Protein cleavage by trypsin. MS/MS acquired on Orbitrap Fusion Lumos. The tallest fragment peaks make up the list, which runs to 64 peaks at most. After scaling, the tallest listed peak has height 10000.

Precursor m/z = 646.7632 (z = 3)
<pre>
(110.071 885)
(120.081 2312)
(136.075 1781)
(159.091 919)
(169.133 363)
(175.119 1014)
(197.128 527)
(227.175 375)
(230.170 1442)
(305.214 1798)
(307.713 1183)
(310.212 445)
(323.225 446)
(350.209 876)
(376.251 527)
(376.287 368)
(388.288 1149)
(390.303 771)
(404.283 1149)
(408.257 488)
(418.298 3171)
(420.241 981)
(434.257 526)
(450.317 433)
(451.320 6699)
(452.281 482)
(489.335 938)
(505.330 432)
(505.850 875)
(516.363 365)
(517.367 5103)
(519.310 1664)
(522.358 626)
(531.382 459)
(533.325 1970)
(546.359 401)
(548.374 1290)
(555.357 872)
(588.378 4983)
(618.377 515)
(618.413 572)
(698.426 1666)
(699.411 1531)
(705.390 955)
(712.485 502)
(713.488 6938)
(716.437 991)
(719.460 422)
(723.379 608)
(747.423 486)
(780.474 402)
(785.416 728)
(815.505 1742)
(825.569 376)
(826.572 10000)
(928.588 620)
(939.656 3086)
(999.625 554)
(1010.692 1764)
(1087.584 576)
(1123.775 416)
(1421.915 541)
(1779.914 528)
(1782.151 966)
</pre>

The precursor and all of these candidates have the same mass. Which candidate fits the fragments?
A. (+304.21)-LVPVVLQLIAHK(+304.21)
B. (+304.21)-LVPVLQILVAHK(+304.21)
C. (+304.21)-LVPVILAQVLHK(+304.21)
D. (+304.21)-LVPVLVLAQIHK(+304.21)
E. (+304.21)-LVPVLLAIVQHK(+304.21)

E, (+304.21)-LVPVLLAIVQHK(+304.21). Matched b and y ions: 6 for A, 7 for B, 11 for C, 7 for D and 15 for E.

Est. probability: 0.99
Fragment ions: 826.57 = b5, 713.49 = b4, 451.32 = y1, 517.37 = b2, 588.38 = y2, 418.30 = b1, 939.66 = b6, 305.21 = cleaved tag, 1010.69 = b7, 815.51 = y4, 698.43 = y3-H2O, 699.41 = y3-NH3, 716.44 = y3, 110.07 = H immonium, 350.21 = y3-NH3^2+, 390.30 = a1, 928.59 = y5, 999.63 = y6, 1421.92 = y10, 197.13 = internal VP, 408.26 = y4^2+, 310.21 = internal PVL, 1123.78 = b8, 227.18 = internal LL, 169.13 = internal VP-CO